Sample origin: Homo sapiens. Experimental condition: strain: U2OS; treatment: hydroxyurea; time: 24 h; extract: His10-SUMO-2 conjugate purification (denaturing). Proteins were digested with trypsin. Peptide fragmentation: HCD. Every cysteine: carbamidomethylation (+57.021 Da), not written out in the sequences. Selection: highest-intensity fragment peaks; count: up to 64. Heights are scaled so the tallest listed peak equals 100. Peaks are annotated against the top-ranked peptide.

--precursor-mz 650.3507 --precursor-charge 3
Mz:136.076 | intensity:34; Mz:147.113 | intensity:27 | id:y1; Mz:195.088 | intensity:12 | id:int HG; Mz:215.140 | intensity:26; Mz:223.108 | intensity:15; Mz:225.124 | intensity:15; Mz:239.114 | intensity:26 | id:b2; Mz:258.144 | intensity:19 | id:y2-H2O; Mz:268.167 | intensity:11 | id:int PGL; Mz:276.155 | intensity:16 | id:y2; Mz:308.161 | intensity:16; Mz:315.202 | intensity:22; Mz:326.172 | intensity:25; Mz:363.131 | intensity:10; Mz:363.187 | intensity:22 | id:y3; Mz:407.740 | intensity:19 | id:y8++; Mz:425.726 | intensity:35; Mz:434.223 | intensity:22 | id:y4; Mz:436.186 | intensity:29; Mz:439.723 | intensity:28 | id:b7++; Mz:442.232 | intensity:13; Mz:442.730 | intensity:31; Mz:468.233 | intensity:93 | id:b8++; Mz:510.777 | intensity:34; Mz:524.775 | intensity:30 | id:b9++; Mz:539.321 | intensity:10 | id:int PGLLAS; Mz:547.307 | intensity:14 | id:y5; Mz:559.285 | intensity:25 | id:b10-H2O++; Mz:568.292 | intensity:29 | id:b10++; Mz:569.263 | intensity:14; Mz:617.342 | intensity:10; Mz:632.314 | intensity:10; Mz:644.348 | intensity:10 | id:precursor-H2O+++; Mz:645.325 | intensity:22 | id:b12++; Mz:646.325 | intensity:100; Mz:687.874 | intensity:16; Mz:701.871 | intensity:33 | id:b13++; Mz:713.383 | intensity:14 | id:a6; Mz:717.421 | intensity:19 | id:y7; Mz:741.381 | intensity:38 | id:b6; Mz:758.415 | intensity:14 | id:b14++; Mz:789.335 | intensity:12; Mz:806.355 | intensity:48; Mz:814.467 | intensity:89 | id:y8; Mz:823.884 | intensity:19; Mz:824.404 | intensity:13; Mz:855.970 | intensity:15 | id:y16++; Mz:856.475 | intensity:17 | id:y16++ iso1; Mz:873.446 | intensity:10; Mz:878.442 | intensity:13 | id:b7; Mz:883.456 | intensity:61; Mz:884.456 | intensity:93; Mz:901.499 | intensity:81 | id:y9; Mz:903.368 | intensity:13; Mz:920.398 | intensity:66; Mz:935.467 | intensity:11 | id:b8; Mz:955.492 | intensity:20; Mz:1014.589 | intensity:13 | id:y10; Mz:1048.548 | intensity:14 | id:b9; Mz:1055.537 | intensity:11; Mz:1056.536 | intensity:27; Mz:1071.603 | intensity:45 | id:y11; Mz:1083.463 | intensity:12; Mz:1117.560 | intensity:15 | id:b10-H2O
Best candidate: THQRAFHGISPGLLASEK, confident, 99%
Molecular formula: C86H137N27O25; Calculated mass: 1948.0279 Da; Share of listed intensity explained: 50%; Bonds covered: 13 of 17; Protein: Zinc finger and BTB domain-containing protein 4 (ZBTB4, Q9P1Z0); Protein positions: 382-399; Protein's organism: Homo sapiens